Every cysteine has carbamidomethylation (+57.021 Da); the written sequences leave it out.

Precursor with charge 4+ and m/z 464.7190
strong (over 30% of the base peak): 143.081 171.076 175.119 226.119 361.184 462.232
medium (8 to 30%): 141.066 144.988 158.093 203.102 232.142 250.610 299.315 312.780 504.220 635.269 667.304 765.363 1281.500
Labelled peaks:
* 175.119 = y1
* 232.142 = y2
* 361.184 = y3
* 462.232 = y4
* 158.093 = y1-NH3
Peptide call: QQEGGSQASVYTSATEGR - 60% / another sequence or form - 40%
Neutral mass: 1854.847 Da

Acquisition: The sample was sourced from Homo sapiens. Digestion of the proteins employed trypsin. Fragmentation by HCD; spectra measured on Q Exactive.